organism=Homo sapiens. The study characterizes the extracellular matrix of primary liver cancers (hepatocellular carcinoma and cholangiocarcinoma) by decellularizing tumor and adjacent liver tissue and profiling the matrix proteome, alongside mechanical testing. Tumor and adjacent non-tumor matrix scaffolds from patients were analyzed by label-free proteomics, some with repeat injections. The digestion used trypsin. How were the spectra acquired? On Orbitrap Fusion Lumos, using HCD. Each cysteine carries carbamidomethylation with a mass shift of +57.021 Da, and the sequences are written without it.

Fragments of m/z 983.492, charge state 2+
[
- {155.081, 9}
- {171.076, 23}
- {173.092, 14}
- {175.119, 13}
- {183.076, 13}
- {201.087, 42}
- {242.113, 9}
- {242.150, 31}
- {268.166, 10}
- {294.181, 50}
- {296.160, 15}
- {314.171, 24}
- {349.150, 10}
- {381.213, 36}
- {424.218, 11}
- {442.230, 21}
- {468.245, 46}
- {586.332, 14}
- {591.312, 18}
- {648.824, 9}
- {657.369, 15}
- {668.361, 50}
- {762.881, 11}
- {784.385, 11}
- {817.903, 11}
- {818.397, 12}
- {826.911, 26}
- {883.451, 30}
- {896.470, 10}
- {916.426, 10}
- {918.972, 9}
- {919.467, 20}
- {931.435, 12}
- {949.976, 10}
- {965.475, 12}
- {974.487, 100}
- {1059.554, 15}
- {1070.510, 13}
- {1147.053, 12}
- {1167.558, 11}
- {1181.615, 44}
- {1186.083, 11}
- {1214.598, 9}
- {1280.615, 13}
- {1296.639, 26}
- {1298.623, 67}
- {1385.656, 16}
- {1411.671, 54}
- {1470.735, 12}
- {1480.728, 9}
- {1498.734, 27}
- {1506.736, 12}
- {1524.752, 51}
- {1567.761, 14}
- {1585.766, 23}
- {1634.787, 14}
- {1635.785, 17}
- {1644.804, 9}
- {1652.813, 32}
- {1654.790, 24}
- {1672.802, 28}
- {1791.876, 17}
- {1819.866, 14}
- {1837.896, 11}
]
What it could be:
1. EAIQLDDERIDSLSSFK: 0.99
Share of listed intensity explained: 82%; Cleavages seen: 14 of 16; Measured neutral mass: 1964.969 Da; Order not fixed by the main ion series: E8-R9, I10-D11
Labelled peaks:
[
- {155.081, 9} "?"
- {171.076, 23} "?"
- {173.092, 14} "a2"
- {175.119, 13} "?"
- {183.076, 13} "b2-H2O"
- {201.087, 42} "b2"
- {242.113, 9} "?"
- {242.150, 31} "internal IQ"
- {268.166, 10} "?"
- {294.181, 50} "y2"
- {296.160, 15} "b3-H2O"
- {314.171, 24} "b3"
- {349.150, 10} "?"
- {381.213, 36} "y3"
- {424.218, 11} "b4-H2O"
- {442.230, 21} "b4"
- {468.245, 46} "y4"
- {586.332, 14} "?"
- {591.312, 18} "y10 2+"
- {648.824, 9} "y11 2+"
- {657.369, 15} "?"
- {668.361, 50} "y6"
- {762.881, 11} "y13 2+"
- {784.385, 11} "b14-H2O 2+"
- {817.903, 11} "y14-H2O 2+"
- {818.397, 12} "y14-NH3 2+"
- {826.911, 26} "y14 2+"
- {883.451, 30} "y15 2+"
- {896.470, 10} "y8"
- {916.426, 10} "?"
- {918.972, 9} "y16 2+"
- {919.467, 20} "?"
- {931.435, 12} "?"
- {949.976, 10} "?"
- {965.475, 12} "?"
- {974.487, 100} "p-H2O 2+"
- {1059.554, 15} "?"
- {1070.510, 13} "b9"
- {1147.053, 12} "?"
- {1167.558, 11} "?"
- {1181.615, 44} "y10"
- {1186.083, 11} "?"
- {1214.598, 9} "?"
- {1280.615, 13} "b11-H2O"
- {1296.639, 26} "y11"
- {1298.623, 67} "b11"
- {1385.656, 16} "b12"
- {1411.671, 54} "y12"
- {1470.735, 12} "a13"
- {1480.728, 9} "b13-H2O"
- {1498.734, 27} "b13"
- {1506.736, 12} "y13-H2O"
- {1524.752, 51} "y13"
- {1567.761, 14} "b14-H2O"
- {1585.766, 23} "b14"
- {1634.787, 14} "?"
- {1635.785, 17} "y14-NH3"
- {1644.804, 9} "a15"
- {1652.813, 32} "y14"
- {1654.790, 24} "b15-H2O"
- {1672.802, 28} "b15"
- {1791.876, 17} "a16"
- {1819.866, 14} "b16"
- {1837.896, 11} "?"
]